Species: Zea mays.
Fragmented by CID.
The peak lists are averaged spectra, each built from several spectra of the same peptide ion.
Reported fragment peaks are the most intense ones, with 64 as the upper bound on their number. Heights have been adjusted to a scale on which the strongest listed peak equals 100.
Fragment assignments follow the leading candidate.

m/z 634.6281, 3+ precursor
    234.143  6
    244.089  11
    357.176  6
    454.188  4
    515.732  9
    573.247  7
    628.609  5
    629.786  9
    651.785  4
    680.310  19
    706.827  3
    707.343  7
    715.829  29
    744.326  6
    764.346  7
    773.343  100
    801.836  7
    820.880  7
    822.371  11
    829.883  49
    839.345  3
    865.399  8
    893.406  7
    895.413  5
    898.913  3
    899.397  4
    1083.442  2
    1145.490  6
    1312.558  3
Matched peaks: y2 at 234.14; b3 at 244.09; b4 at 357.18; b5-H2O at 454.19; y9 2+ at 515.73; y10 2+ at 573.25; prec-H2O 3+ at 628.61; y11 2+ at 629.79; y12 2+ at 680.31; y13-H2O 2+ at 706.83; y6 at 707.34; y13 2+ at 715.83; y14-H2O 2+ at 764.35; y14 2+ at 773.34; y15-H2O 2+ at 820.88; y7 at 822.37; y15 2+ at 829.88; y16 2+ at 865.40; y8 at 893.41; y10 at 1145.49
Matches:
1) DGAIDATIDHAN[Deamidated]GWMVSK | 0.99
PTMs: deamidation on N12
Explained intensity: 89%
Cleavages seen: 12 of 17
Order taken from the database: D1-G2, G13-V16, S17-K18